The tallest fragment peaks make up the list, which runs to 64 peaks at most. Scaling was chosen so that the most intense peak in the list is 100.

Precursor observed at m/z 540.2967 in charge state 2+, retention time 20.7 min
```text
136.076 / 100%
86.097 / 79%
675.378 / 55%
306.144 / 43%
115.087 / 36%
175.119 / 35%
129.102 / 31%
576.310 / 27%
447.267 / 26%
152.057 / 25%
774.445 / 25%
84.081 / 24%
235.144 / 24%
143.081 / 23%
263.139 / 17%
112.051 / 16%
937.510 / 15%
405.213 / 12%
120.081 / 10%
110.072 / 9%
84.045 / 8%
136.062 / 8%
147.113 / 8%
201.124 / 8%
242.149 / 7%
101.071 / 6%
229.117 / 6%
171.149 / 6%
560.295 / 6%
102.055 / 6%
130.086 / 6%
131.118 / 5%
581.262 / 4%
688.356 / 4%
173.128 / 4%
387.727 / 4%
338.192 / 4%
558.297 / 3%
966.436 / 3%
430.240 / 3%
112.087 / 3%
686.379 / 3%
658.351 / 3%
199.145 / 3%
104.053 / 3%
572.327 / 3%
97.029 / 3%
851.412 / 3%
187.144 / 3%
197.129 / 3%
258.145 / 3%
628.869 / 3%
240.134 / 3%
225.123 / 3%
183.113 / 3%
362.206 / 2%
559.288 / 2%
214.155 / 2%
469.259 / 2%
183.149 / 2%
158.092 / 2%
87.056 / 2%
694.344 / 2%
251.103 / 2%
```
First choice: (carb)-VYVVEGSKR, probability 99%
PTMs: carbamylation on the N-terminus | Formula: C47H78N14O15 | Calculated monoisotopic mass: 1078.5771 Da | Precursor error: +1.6 ppm | From protein: CAAX prenyl protease 1 homolog (ZMPSTE24, O75844) | Position in protein: 252-260 | Precursor neutral mass: 1078.579 Da | Order not shown by the fragments: G6-K8
What each peak is: [(175.119, "y1"), (447.267, "y4"), (576.310, "y5"), (675.378, "y6"), (338.192, "y6++"), (774.445, "y7"), (387.727, "y7++"), (937.510, "y8"), (469.259, "y8++"), (143.081, "b1"), (306.144, "b2"), (405.213, "b3"), (158.092, "y1-NH3"), (430.240, "y4-NH3"), (558.297, "y5-H2O"), (559.288, "y5-NH3"), (658.351, "y6-NH3"), (115.087, "a1"), (171.149, "internal VV-CO"), (199.145, "internal VV"), (201.124, "internal VE-CO"), (229.117, "internal VE"), (235.144, "internal YV-CO"), (263.139, "internal YV"), (362.206, "internal YVV"), (84.045, "E-H2O immonium"), (84.081, "K-NH3 immonium"), (102.055, "E immonium"), (112.087, "R-NH3 immonium"), (136.076, "Y immonium")]

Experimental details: The sample comes from Homo sapiens. Recorded for this sample: material: lung tissue; clinical group: lung squamous cell carcinoma tumor; method: label-free LC-MS/MS, Q Exactive, basic reversed-phase fractionation; fraction: bRPLC fraction 05. Proteolytic enzyme: trypsin. Fragmentation was carried out by HCD.